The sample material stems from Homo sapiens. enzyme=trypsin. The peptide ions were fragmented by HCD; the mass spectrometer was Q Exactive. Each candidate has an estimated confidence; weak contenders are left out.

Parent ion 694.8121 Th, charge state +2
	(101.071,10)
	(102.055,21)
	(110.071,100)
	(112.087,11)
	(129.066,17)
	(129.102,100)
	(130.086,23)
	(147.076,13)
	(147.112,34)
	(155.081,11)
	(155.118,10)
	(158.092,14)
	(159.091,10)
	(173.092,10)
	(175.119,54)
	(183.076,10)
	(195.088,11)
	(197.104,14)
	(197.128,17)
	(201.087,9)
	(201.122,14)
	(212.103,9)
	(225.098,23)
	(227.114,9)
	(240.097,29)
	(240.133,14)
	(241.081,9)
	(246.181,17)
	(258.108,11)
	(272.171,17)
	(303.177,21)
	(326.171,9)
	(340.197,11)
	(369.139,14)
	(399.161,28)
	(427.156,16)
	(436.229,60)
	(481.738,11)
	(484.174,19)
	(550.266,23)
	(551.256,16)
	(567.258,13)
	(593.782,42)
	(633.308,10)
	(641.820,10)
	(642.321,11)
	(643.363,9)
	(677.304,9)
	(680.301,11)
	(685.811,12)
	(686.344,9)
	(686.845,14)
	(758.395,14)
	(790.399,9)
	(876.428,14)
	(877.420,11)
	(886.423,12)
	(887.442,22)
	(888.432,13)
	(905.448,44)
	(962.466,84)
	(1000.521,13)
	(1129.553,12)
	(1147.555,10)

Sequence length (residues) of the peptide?
Residue count: 13.

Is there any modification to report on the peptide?
No modification to report.

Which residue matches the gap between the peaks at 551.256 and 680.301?
Measured gap 129.045 versus residue mass 129.043: a match to glutamate (E).

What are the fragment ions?
175.119 -> y1+, 436.229 -> y4+, 551.256 -> y5+, 680.301 -> y6+, 905.448 -> y8+, 962.466 -> y9+, 481.738 -> y9++, 550.266 -> y10++, 593.782 -> y11++, 427.156 -> b4+, 484.174 -> b5+, 158.092 -> y1-NH3+, 887.442 -> y8-H2O+, 399.161 -> a4+, 685.811 -> prec-H2O++, 155.081 -> int. GP, 195.088 -> int. HG, 197.104 -> int. SH-CO, 225.098 -> int. SH, 102.055 -> imm(E), 110.071 -> imm(H), 112.087 -> imm(R-NH3)

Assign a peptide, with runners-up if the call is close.
SDSHGPKEDGGFR (very strong, 99%)